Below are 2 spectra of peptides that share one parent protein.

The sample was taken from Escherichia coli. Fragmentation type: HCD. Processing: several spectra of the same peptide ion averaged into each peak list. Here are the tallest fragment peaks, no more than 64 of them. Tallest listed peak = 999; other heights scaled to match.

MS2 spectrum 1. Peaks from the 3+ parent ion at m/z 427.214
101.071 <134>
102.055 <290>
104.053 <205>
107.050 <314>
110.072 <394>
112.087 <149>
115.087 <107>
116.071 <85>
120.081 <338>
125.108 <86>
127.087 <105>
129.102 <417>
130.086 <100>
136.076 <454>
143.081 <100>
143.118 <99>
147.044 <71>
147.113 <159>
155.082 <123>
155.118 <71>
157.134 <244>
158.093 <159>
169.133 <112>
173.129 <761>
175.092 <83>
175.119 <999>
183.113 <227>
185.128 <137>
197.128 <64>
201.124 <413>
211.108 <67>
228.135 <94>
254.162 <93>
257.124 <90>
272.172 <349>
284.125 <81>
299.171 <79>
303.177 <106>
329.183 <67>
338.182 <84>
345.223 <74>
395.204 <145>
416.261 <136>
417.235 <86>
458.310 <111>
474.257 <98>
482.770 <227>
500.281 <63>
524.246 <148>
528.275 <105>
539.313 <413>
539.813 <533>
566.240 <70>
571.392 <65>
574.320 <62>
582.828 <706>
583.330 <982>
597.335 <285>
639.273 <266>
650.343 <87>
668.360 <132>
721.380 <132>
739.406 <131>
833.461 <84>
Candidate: TVQQAIDEGYR
Estimated confidence: 99%
Annotated peaks: 101.071: imm. Q; 102.055: imm. E; 112.087: imm. R-NH3; 136.076: imm. Y; 158.093: y1-NH3; 173.129: a2; 175.119: y1; 183.113: b2-H2O; 201.124: b2; 329.183: b3; 338.182: y2; 395.204: y3; 500.281: a5; 524.246: y4; 528.275: b5; 639.273: y5

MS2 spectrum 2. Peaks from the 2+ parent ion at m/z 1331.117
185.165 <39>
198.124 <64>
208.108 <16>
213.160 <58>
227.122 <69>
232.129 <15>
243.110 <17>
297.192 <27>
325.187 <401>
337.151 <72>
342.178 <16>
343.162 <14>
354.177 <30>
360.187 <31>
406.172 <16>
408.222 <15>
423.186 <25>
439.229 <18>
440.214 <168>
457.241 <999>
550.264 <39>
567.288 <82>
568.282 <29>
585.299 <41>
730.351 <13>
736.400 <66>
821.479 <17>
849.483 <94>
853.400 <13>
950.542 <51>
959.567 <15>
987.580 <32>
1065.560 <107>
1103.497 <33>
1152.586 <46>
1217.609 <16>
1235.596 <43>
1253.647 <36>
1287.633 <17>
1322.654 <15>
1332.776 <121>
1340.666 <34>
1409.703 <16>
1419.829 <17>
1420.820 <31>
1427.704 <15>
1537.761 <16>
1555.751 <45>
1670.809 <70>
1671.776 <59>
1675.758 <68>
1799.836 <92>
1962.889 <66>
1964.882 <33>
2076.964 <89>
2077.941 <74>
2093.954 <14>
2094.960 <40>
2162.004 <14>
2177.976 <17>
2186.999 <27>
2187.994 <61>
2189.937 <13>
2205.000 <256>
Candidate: VILTGDHITDSTSSQDEYNQPQVN
Estimated confidence: 99%
Annotated peaks: 185.165: a2; 213.160: b2; 232.129: y2; 243.110: int NQ; 325.187: int PQV; 342.178: y3-H2O; 343.162: y3-NH3; 354.177: int QPQ; 360.187: y3; 406.172: int YNQ; 439.229: y4-H2O; 440.214: y4-NH3; 457.241: y4; 568.282: y5-NH3; 585.299: y5; 736.400: b7; 821.479: a8; 849.483: b8; 950.542: b9; 1065.560: b10; 1152.586: b11; 1253.647: b12; 1340.666: b13; 1409.703: b14-H2O; 1427.704: b14; 1537.761: b15-H2O; 1555.751: b15; 1670.809: b16; 1799.836: b17; 1962.889: b18; 2076.964: b19; 2077.941: b19 isotope; 2186.999: b20-H2O; 2187.994: b20-NH3; 2205.000: b20

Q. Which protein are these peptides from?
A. Protein translocase subunit SecD (secD, P0AG90).

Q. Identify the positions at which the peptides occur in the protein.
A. VILTGDHITDSTSSQDEYNQPQVN (319-342), TVQQAIDEGYR (537-547).

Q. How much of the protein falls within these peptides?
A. 6% (35 of 615 residues).